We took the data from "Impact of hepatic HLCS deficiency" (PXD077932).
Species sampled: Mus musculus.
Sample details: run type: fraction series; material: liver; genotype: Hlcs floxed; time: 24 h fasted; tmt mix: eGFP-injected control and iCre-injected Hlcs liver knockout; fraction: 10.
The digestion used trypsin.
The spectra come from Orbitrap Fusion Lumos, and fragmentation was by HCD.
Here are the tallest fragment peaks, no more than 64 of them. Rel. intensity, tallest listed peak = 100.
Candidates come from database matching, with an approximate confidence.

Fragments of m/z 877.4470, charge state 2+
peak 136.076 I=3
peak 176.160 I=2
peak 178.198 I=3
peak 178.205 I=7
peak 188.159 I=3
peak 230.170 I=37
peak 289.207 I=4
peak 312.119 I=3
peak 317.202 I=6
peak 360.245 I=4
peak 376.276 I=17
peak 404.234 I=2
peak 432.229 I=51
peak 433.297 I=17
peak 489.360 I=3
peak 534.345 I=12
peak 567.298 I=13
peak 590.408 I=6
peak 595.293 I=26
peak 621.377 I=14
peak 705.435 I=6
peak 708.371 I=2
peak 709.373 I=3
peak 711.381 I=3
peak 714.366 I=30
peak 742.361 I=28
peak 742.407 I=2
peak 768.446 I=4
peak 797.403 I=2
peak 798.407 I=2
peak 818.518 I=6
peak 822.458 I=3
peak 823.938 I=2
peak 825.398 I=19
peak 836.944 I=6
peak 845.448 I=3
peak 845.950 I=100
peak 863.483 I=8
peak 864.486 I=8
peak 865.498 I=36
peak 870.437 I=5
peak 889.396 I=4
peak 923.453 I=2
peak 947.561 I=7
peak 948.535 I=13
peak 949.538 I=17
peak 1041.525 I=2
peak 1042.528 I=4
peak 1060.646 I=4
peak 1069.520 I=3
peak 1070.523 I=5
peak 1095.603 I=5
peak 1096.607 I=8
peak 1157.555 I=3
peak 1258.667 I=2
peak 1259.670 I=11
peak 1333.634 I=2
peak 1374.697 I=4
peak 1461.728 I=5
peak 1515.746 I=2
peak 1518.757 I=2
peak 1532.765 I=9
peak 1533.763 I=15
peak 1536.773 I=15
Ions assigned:
- y1, 376.28
- y2, 433.30
- y3, 534.35
- y4, 621.38
- y5, 768.45
- y6, 865.50
- b1, 317.20
- b2, 432.23
- b3, 595.29
- b4, 742.36
- b5, 889.40
- y7-CH4SO, 948.54
- y8-CH4SO, 1095.60
- y9-CH4SO, 1258.67
- b5-CH4SO, 825.40
- b7-CH4SO, 1069.52
- a1, 289.21
- a2, 404.23
- a3, 567.30
- a4, 714.37
- precursor-CH4SO++, 845.45
- Imm-Y, 136.08
- cleaved tag, 230.17
Proposed sequence: (tmt)-SDYFM(ox)PFSTGK(tmt), secure
Mass error: -0.2 ppm | Backbone bonds with an ion: 10 of 10 | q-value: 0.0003 | Observed mass: 1752.879 Da | Order not shown by the fragments: none